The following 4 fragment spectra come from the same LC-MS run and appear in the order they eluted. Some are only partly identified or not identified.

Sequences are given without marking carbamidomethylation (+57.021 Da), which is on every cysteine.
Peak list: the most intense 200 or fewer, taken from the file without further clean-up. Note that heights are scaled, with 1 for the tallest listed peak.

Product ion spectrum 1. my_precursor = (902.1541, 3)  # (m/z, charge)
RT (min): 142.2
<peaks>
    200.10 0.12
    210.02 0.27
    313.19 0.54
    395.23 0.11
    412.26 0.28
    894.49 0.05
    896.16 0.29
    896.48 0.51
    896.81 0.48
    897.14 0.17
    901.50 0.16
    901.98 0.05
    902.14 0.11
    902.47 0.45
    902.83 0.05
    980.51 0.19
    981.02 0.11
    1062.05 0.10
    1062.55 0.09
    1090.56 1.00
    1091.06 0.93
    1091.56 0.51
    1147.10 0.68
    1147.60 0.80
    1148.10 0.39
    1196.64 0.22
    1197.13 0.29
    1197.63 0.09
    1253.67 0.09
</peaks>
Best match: QALVIGYGDVGKGSAQSLRQEGMIVK
Estimated confidence: 0.90
Elemental formula: C117H198N34O37S
Calculated monoisotopic mass: 2703.4378 Da
Explained intensity: 83%
Cleavages seen: 7 of 25
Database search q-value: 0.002
Fragment ions:
ion	m/z
y17++	894.49
y19++	980.51
y20++	1062.05
y21++	1090.56
y22++	1147.10
y23++	1196.64
b2	200.10
b3	313.19
b4	412.26
b4-NH3	395.23
precursor-H2O+++	896.16
precursor-NH3+++	896.48
precursor-NH3+++ M+1	896.81
precursor-NH3+++ M+2	897.14
y19++ M+1	981.02
y20++ M+1	1062.55
y21++ M+1	1091.06
y21++ M+2	1091.56
y22++ M+1	1147.60
y22++ M+2	1148.10

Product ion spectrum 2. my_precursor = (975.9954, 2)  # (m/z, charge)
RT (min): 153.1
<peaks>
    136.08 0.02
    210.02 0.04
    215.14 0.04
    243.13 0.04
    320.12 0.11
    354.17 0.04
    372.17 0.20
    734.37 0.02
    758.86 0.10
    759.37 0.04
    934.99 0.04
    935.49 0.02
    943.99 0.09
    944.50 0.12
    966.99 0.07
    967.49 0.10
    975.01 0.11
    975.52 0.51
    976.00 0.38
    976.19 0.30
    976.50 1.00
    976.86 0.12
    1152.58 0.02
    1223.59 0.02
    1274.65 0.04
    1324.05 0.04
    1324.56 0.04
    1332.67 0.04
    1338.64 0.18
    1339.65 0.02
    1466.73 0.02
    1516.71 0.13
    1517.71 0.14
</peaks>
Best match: EIELKDAFENM[Oxidation]GAQLVK
Estimated confidence: 0.90
Elemental formula: C85H139N21O29S
Calculated monoisotopic mass: 1949.9768 Da
Explained intensity: 32%
Cleavages seen: 6 of 16
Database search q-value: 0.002
Fragment ions:
ion	m/z
y10	1152.58
y11	1223.59
y12	1338.64
y13	1466.73
b2	243.13
b3	372.17
b3-H2O	354.17
a2	215.14
precursor-CH4SO++	943.99
precursor-H2O++	966.99
precursor-NH3++	967.49
precursor++	976.00
precursor-CH4SO++ M+1	944.50
y12 M+1	1339.65

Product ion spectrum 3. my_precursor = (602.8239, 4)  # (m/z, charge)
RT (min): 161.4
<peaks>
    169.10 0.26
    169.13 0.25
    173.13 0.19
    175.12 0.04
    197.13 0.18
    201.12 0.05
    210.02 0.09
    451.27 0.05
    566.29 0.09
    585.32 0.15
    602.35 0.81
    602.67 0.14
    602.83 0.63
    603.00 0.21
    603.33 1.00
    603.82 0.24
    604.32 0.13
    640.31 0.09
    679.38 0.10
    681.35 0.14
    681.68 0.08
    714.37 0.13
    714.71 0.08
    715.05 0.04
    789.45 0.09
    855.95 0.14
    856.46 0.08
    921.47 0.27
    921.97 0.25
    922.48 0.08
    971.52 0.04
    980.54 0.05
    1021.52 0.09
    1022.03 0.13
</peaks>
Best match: APVVTVMGHVDHGKTSLLDYIR
Estimated confidence: 0.90
Elemental formula: C107H174N30O31S
Calculated monoisotopic mass: 2407.2682 Da
Explained intensity: 44%
Cleavages seen: 10 of 21
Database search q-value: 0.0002
Fragment ions:
ion	m/z
y1	175.12
y3	451.27
y4	566.29
y5	679.38
y8	980.54
y15++	855.95
y16++	921.47
y18++	1021.52
y18+++	681.35
y19+++	714.37
b2	169.10
internal PV-CO	169.13
internal VT-CO	173.13
internal PV	197.13
internal VT	201.12
y18+++ M+1	681.68
y19+++ M+1	714.71
y19+++ M+2	715.05
y15++ M+1	856.46
y16++ M+1	921.97
y16++ M+2	922.48
y18++ M+1	1022.03

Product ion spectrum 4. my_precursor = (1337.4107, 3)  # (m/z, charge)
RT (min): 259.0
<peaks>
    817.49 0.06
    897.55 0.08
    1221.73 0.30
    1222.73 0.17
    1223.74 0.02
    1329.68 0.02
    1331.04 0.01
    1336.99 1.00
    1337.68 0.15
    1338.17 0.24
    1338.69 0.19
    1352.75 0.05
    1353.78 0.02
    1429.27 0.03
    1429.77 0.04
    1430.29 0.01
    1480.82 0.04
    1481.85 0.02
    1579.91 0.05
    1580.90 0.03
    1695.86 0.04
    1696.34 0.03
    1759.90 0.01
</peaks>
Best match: THLPVLGVPVQSSMLSGVDSLLSIVQMPAGVPVATLAIGR
Estimated confidence: 0.60
Fragment ions:
ion	m/z
y9	897.55
y13	1221.73
y14	1352.75
y15	1480.82
y16	1579.91
b8	817.49
y13 M+1	1222.73
y13 M+2	1223.74

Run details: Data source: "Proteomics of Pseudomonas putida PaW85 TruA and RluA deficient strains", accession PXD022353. The biological material was derived from Pseudomonas putida KT2440. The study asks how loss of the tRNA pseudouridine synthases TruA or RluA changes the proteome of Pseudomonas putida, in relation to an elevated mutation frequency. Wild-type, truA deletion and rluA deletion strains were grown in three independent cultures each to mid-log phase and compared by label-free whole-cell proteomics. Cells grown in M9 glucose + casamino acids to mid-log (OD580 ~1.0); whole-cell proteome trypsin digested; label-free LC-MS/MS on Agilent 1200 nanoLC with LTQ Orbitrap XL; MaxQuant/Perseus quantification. Experimental condition: strain: PaW85 (KT2440 isogenic); material: whole cells; genotype: rluA deletion; medium: M9 glucose + casamino acids; time: mid-log phase. Protease: trypsin. Instrument: LTQ Orbitrap XL.